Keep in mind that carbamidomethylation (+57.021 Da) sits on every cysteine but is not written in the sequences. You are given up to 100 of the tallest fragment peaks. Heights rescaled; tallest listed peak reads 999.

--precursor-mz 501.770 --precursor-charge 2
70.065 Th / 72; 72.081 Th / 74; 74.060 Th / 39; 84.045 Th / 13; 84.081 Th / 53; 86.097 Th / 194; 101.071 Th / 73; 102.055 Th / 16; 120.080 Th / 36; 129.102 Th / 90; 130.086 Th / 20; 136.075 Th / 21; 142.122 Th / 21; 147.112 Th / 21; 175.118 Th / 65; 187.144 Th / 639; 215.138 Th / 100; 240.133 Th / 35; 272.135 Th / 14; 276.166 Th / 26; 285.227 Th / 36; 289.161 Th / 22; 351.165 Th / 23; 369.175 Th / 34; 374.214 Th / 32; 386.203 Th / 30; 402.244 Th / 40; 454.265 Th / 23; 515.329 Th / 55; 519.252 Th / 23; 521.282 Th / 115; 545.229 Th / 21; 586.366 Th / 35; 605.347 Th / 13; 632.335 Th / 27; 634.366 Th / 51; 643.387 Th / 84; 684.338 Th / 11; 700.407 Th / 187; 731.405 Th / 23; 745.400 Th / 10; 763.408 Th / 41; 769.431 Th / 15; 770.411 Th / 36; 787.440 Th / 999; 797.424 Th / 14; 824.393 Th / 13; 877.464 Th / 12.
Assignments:
175.12  y1 +R
374.21  y3 +AQ
521.28  y4 +F
634.37  y5 +I
763.41  y6 +E
240.13  b2 +[Gln->pyro-Glu]-QK
369.18  b3 +E
745.40  y6-H2O
351.17  b3-H2O
84.05  a1
84.08  immonium K-NH3
86.10  immonium L/I
101.07  immonium Q
102.06  immonium E
120.08  immonium F
Top hit: [Gln->pyro-Glu]-QKEIFAQR
Reliability: confident, 99%
Modifications: cyclisation to pyroglutamate on the N-terminus | Calculated mass: 1001.5294 Da | Protein match: Succinate--CoA ligase [ADP-forming] subunit beta, mitochondrial (A0A3Q0KS94) | Location: 267-274 | Organism: Schistosoma mansoni | Observed mass: 1001.525 Da
Another precursor seems to contribute: TLSGGALINR (2+, m/z 501.29): b2 215.14, y2 289.16, y3 402.24, y4 515.33, y5 586.37, y6 643.39, y7 700.41, y8 787.44

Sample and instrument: This one is from Schistosoma mansoni. Recorded for this sample: material: esophageal fragment of adult worm; time: adult, 45 days after mouse infection. The peptides come from proteins digested with trypsin. Acquisition instrument: Q Exactive HF.